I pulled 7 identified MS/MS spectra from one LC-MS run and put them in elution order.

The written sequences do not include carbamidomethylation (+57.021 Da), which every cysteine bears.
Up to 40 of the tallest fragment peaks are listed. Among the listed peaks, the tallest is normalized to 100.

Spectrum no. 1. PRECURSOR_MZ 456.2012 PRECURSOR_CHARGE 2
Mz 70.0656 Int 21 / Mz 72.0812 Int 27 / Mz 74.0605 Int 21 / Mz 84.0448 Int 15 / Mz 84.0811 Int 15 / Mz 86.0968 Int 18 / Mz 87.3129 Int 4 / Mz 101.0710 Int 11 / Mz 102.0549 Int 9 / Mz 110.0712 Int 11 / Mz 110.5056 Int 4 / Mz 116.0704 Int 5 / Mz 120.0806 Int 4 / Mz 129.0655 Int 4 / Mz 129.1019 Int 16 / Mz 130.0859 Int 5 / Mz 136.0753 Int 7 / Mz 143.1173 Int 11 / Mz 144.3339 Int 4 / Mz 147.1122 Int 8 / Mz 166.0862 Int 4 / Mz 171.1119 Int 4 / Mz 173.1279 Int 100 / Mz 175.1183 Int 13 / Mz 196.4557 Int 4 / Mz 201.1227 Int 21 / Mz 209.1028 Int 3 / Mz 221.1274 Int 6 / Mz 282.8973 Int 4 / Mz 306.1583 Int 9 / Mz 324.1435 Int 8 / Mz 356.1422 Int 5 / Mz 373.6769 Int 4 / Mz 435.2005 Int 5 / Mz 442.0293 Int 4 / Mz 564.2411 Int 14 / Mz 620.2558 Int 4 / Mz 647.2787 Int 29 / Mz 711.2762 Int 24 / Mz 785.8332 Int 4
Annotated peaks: 175.1183 = y1, 306.1583 = y2, 435.2005 = y3, 564.2411 = y4, 711.2762 = y5, 356.1422 = y5++, 201.1227 = b2, 647.2787 = y5-CH4SO, 324.1435 = y5-CH4SO++, 74.0605 = a1, 173.1279 = a2, 72.0812 = imm. V, 84.0448 = imm. E-H2O, 102.0549 = imm. E
Candidate: TVM(+15.99)EEMR (confidence 99%)
Elemental formula: C35H62N10O14S2 | Precursor mass error: -1.1 ppm | Taxon: Sparus aurata | Measured neutral mass: 910.388 Da | Order taken from the database: T1-V2

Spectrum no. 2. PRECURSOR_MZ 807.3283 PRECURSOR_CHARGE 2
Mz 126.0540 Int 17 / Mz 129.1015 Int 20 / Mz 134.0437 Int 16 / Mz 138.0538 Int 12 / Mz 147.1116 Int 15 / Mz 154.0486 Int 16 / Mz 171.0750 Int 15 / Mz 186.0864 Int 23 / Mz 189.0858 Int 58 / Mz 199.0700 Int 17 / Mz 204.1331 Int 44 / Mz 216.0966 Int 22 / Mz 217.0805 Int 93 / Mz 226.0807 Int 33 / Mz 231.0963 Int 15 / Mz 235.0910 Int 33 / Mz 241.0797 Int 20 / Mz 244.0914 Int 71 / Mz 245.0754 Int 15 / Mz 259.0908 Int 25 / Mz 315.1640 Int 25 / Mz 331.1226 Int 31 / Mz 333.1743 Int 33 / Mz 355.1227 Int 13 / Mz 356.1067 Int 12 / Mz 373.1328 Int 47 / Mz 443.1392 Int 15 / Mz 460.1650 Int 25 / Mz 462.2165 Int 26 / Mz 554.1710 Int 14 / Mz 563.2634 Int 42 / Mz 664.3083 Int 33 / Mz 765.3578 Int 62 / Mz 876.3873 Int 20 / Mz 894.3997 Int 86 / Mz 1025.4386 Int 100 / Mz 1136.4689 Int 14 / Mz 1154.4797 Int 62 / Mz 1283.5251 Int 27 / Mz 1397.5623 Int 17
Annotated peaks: 147.1116 = y1, 204.1331 = y2, 333.1743 = y3, 462.2165 = y4, 563.2634 = y5, 664.3083 = y6, 765.3578 = y7, 894.3997 = y8, 1025.4386 = y9, 1154.4797 = y10, 1283.5251 = y11, 1397.5623 = y12, 217.0805 = b2, 331.1226 = b3, 460.1650 = b4, 129.1015 = y1-H2O, 315.1640 = y3-H2O, 876.3873 = y8-H2O, 1136.4689 = y10-H2O, 199.0700 = b2-H2O, 443.1392 = b4-NH3, 189.0858 = a2, 216.0966 = int. EN-CO, 226.0807 = int. EN-H2O, 231.0963 = int. ET, 241.0797 = int. EE-H2O, 244.0914 = int. EN, 259.0908 = int. EE, 355.1227 = int. ENE-H2O, 373.1328 = int. ENE
Candidate: SENEEMETTTEEGK (confidence 99%)
Elemental formula: C62H100N16O32S | Precursor mass error: +0.6 ppm | Taxon: Sparus aurata | Measured neutral mass: 1612.642 Da | Order taken from the database: S1-E2

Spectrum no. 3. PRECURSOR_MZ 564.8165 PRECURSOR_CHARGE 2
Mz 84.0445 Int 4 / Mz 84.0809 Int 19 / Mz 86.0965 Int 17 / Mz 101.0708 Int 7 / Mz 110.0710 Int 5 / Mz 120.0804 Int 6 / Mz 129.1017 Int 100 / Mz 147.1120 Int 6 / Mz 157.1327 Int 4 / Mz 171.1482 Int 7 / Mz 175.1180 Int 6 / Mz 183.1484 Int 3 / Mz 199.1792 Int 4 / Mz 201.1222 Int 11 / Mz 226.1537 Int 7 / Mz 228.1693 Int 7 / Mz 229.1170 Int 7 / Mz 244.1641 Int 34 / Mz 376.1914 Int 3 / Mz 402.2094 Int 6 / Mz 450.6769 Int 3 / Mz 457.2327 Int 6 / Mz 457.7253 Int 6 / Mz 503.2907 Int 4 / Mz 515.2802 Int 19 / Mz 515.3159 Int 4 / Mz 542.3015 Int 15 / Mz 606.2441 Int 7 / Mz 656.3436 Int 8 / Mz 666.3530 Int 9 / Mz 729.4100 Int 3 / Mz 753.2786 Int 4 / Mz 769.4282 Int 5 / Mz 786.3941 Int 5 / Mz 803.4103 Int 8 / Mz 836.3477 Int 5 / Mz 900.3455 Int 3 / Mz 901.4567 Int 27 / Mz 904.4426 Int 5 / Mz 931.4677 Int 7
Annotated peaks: 147.1120 = y1, 244.1641 = y2, 515.3159 = y5, 729.4100 = y7, 901.4567 = y9, 515.2802 = y10++, 228.1693 = b2, 129.1017 = y1-H2O, 226.1537 = y2-H2O, 84.0809 = imm. K-NH3, 86.0965 = imm. L/I
Candidate: VKGDVDASLPK (confidence 99%)
Elemental formula: C49H85N13O17 | Precursor mass error: -0.2 ppm | Taxon: Sparus aurata | Measured neutral mass: 1127.618 Da | Order taken from the database: G3-D4, V5-D6, A7-L9
Apparently also in the isolation window: VEFM(+15.99)DDSNR, 2+, precursor 564.73. Ions: 175.1180 = y1, 229.1170 = b2, 376.1914 = y3, 606.2441 = y5, 753.2786 = y6, 900.3455 = y7

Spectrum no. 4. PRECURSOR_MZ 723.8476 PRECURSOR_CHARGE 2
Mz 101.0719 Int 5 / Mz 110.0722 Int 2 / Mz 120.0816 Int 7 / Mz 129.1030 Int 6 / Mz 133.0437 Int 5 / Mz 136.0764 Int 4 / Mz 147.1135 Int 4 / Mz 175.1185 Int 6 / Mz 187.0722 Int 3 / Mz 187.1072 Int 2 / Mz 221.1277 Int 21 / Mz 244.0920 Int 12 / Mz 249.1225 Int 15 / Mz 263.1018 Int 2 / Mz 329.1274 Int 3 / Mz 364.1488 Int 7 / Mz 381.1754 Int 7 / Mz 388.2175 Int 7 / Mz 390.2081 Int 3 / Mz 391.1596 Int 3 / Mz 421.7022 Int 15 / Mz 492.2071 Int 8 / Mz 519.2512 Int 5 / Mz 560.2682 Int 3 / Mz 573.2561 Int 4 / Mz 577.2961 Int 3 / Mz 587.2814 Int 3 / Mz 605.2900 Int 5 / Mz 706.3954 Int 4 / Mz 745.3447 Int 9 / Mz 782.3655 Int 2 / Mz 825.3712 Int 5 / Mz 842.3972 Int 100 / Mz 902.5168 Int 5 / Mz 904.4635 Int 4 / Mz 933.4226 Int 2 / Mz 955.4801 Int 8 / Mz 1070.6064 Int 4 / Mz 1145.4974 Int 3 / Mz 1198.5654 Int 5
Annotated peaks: 175.1185 = y1, 390.2081 = y3, 519.2512 = y4, 745.3447 = y6, 842.3972 = y7, 421.7022 = y7++, 955.4801 = y8, 1198.5654 = y10, 249.1225 = b2, 364.1488 = b3, 492.2071 = b4, 605.2900 = b5, 825.3712 = y7-NH3, 587.2814 = b5-H2O, 782.3655 = b7-NH3, 221.1277 = a2, 577.2961 = a5, 244.0920 = int. DQ, 263.1018 = int. FD, 391.1596 = int. FDQ, 101.0719 = imm. Q, 120.0816 = imm. F
Candidate: TFDQLPPEESQR (confidence 99%)
Elemental formula: C62H95N17O23 | Precursor mass error: +1.4 ppm | Taxon: Sparus aurata | Measured neutral mass: 1445.681 Da | Order taken from the database: T1-F2, P7-E8, S10-Q11

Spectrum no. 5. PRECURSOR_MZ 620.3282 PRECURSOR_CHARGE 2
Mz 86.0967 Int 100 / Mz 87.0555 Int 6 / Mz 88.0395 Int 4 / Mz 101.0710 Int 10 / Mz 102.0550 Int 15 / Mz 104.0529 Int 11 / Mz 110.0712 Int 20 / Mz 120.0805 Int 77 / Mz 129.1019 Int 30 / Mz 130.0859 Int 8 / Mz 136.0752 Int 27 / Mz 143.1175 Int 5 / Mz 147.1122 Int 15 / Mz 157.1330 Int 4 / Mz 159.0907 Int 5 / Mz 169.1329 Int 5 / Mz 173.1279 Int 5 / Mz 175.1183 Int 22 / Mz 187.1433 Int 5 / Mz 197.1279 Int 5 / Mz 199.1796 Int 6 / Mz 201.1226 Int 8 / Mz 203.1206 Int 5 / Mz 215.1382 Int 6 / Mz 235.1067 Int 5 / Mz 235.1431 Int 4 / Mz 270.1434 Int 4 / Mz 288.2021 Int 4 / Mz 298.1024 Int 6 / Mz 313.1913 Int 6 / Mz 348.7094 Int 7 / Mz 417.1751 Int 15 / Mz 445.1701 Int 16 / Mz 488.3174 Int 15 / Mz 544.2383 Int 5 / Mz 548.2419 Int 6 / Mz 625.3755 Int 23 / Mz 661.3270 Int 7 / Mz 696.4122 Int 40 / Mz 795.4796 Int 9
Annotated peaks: 175.1183 = y1, 288.2021 = y2, 488.3174 = y4, 625.3755 = y5, 313.1913 = y5++, 696.4122 = y6, 348.7094 = y6++, 795.4796 = y7, 298.1024 = b3, 445.1701 = b4, 544.2383 = b5, 417.1751 = a4, 173.1279 = int. SI-CO, 201.1226 = int. SI, 86.0967 = imm. L/I, 88.0395 = imm. D, 101.0710 = imm. Q, 110.0712 = imm. H, 120.0805 = imm. F
Candidate: (-17.03)-QADFVAHSILR (confidence 99%)
Elemental formula: C56H86N16O16 | Precursor mass error: +0.9 ppm | Taxon: Sparus aurata | Measured neutral mass: 1238.642 Da | Order taken from the database: Q1-D3, S8-I9

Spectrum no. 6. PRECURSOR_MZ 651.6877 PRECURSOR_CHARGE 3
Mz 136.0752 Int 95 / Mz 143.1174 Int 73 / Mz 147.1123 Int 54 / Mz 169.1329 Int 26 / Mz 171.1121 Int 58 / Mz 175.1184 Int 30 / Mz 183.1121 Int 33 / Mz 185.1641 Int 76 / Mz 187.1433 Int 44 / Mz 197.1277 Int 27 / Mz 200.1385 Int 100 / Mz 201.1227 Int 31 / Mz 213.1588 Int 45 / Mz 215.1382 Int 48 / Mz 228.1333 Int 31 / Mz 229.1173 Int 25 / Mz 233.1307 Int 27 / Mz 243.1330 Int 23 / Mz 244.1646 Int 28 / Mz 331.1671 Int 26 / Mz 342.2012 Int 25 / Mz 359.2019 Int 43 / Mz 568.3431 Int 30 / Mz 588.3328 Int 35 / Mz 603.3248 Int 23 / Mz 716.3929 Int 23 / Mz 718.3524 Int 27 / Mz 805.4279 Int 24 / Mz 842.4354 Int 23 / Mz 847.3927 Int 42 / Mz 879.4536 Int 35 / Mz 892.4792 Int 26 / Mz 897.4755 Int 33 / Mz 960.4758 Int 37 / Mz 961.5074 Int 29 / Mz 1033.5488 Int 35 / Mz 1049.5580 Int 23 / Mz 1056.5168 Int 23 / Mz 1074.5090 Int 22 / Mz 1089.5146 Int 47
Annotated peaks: 147.1123 = y1, 588.3328 = y5, 716.3929 = y6, 879.4536 = y7, 1049.5580 = y9, 171.1121 = b2, 805.4279 = b9, 143.1174 = a2, 228.1333 = int. AVG, 136.0752 = imm. Y
Candidate: VAAQVGHAAVGLYQALQEK (confidence 90%)
Elemental formula: C87H141N25O26 | Precursor mass error: -3.4 ppm | Taxon: Sparus aurata | Measured neutral mass: 1952.041 Da | Order taken from the database: V1-A2, A3-A9, G11-L12, A15-E18

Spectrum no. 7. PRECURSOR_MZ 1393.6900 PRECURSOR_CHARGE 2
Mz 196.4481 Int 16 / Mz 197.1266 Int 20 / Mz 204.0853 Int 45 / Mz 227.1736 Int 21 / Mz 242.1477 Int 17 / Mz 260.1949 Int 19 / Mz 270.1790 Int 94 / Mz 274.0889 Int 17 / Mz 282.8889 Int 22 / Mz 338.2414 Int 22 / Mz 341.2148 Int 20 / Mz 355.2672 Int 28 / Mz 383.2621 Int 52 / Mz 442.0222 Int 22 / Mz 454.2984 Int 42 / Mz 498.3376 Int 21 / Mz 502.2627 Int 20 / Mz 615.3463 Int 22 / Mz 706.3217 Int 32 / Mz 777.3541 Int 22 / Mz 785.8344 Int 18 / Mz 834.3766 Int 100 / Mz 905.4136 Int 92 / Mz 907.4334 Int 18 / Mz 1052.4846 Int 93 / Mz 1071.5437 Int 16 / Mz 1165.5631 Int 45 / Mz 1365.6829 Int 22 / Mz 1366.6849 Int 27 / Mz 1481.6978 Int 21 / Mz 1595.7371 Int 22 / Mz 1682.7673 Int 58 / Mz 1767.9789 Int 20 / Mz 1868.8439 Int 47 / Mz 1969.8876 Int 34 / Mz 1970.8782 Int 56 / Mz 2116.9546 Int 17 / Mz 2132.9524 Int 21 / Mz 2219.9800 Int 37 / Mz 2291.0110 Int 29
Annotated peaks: 260.1949 = y2, 706.3217 = y6, 777.3541 = y7, 834.3766 = y8, 905.4136 = y9, 1052.4846 = y10, 1165.5631 = y11, 1365.6829 = y13, 1595.7371 = y15, 1682.7673 = y16, 1868.8439 = y17, 1969.8876 = y18, 2132.9524 = y19, 2219.9800 = y20, 2291.0110 = y21, 270.1790 = b3, 383.2621 = b4, 355.2672 = a4, 227.1736 = int. LL, 1366.6849 = y13 M+1, 1970.8782 = y18 M+1
Candidate: IGVLLASYTWSDDSLLFAGASDEDLK (confidence 99%)
Elemental formula: C126H192N28O43 | Precursor mass error: -1.6 ppm | Measured neutral mass: 2785.365 Da | Order taken from the database: I1-V3, S14-L15, S21-D24, L25-K26

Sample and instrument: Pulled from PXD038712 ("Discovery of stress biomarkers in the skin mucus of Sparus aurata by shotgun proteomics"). Derived from Sparus aurata. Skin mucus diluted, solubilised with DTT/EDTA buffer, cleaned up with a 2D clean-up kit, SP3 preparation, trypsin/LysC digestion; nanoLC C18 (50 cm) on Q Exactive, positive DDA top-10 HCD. The sample: material: skin mucus; treatment: hypoxia. enzyme=trypsin. Acquisition instrument: Q Exactive.